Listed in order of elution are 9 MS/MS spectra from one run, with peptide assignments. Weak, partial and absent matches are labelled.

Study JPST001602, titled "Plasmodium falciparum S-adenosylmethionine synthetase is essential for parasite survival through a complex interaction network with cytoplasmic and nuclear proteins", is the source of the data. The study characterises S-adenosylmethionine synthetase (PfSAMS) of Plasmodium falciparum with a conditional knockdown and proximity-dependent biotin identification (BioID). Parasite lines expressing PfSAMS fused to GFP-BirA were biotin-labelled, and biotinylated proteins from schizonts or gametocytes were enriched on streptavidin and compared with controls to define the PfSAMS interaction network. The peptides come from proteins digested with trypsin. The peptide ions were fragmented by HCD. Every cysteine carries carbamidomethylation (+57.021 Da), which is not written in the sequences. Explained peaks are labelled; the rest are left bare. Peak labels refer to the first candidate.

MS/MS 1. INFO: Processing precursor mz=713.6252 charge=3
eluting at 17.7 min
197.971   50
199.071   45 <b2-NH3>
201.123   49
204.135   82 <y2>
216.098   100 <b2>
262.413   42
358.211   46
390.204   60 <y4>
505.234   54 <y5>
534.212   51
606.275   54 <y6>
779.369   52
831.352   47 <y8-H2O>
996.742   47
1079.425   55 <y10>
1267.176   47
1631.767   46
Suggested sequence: TNFMHAQTEDDDQTDGEGK - 0.90
Chemical formula: C85H127N25O38S; Error: +2.0 ppm; Share of listed intensity explained: 54%; Observed mass: 2137.854 Da

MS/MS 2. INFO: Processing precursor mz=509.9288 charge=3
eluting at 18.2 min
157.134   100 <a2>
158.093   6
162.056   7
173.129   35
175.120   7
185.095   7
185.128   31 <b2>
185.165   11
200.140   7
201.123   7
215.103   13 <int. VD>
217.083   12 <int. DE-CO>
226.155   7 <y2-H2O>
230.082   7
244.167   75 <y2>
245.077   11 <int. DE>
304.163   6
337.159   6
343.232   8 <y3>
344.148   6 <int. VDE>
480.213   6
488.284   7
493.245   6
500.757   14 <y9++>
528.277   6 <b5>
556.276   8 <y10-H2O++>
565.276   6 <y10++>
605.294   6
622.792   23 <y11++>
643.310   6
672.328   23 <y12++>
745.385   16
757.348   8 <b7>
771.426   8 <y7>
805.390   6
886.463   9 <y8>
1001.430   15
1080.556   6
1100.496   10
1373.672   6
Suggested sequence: ALVDENN[+0.9840]GENKVPK - 0.95
Chemical formula: C64H106N18O25; Error: +4.5 ppm; Share of listed intensity explained: 65%; Observed mass: 1526.765 Da

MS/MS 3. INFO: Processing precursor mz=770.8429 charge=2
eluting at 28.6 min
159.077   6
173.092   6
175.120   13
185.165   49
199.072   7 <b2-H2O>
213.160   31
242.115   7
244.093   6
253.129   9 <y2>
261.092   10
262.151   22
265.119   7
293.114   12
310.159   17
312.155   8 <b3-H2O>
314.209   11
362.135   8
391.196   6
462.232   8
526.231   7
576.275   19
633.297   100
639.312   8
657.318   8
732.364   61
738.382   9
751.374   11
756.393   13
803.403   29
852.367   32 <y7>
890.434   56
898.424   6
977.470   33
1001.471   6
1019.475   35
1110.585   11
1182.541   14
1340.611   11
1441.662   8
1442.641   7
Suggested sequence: ESIMEVPEVNCPH - 0.50
Observed mass: 1539.671 Da

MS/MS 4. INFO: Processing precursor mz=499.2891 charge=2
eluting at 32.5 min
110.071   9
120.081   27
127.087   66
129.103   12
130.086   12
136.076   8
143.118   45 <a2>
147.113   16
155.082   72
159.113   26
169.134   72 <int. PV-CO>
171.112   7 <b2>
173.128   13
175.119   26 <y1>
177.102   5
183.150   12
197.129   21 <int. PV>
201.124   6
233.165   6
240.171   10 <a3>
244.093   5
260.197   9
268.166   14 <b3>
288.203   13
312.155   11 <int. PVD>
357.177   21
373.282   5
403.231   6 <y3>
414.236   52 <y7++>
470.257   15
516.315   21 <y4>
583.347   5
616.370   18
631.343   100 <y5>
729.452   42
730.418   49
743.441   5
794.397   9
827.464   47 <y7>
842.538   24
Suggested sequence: GIPVDLLDR - 0.99
Chemical formula: C44H76N12O14; Error: +3.3 ppm; Share of listed intensity explained: 46%; Observed mass: 996.564 Da

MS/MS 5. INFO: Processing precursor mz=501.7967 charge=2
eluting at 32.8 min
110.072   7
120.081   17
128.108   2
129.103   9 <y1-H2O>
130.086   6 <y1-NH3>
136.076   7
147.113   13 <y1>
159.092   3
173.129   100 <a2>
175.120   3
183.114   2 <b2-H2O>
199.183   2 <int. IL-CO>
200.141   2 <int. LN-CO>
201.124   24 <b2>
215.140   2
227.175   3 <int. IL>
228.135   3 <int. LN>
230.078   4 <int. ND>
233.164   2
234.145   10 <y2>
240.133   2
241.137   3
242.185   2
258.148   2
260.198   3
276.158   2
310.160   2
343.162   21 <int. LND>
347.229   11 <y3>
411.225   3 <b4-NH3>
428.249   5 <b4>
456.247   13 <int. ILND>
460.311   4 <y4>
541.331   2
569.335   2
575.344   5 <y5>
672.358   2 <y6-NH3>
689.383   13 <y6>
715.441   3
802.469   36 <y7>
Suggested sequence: SILNDIISK - 0.99
Chemical formula: C44H79N11O15; Error: +3.1 ppm; Share of listed intensity explained: 81%; Observed mass: 1001.579 Da

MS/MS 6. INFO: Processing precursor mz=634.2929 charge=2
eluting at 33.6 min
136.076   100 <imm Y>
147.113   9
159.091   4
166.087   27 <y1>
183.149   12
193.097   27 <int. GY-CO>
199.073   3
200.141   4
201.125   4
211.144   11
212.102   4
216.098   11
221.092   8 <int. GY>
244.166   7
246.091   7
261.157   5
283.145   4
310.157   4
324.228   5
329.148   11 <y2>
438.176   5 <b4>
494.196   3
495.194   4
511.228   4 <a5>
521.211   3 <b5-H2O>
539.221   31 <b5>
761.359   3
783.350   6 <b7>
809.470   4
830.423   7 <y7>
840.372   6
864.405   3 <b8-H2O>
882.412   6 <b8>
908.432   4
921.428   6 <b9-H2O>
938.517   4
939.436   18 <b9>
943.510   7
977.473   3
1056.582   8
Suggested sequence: GENHTPFVGYF - 0.99
Chemical formula: C60H78N14O17; Error: +3.4 ppm; Share of listed intensity explained: 65%; Observed mass: 1266.571 Da

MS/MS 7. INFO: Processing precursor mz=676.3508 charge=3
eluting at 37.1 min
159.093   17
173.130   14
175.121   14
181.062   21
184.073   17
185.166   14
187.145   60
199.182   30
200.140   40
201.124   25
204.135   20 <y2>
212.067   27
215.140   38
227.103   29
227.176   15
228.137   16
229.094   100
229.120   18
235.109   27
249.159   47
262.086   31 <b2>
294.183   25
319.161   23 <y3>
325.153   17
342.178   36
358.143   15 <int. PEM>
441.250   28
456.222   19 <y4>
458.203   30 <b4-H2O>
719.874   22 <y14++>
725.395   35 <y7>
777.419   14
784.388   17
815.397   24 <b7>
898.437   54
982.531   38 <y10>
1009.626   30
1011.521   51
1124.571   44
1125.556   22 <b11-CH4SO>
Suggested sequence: NM[+15.9949]TIIPEMVGSIVAVHN[+0.9840]GK - 0.80
Observed mass: 2026.031 Da

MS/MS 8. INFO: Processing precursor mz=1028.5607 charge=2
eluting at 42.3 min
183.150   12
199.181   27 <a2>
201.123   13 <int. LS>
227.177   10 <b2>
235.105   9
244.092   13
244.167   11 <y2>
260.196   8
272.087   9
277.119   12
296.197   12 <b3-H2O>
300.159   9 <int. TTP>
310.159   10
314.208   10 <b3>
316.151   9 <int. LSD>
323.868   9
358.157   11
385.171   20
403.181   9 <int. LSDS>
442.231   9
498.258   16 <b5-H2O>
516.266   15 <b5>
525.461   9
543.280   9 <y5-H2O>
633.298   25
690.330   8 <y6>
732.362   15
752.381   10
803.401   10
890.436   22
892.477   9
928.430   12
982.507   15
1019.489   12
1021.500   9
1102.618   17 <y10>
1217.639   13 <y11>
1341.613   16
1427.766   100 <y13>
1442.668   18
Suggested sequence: ILSDSLPLDSLLVEDTTPK - 0.90
Chemical formula: C91H154N20O33; Error: +4.0 ppm; Share of listed intensity explained: 49%; Observed mass: 2055.107 Da

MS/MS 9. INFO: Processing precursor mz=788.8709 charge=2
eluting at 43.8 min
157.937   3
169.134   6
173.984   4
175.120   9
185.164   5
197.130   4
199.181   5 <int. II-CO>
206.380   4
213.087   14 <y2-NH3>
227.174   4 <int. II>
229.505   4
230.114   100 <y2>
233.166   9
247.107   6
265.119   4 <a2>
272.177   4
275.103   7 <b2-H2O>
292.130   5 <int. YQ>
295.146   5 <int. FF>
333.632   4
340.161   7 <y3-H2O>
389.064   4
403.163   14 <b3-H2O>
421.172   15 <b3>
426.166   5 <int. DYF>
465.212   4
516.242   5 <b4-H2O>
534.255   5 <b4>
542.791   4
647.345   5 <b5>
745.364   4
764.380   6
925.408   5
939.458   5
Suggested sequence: EYQIIDYFFQPN - 0.90
Chemical formula: C76H101N15O22; Error: +1.7 ppm; Share of listed intensity explained: 68%; Observed mass: 1575.727 Da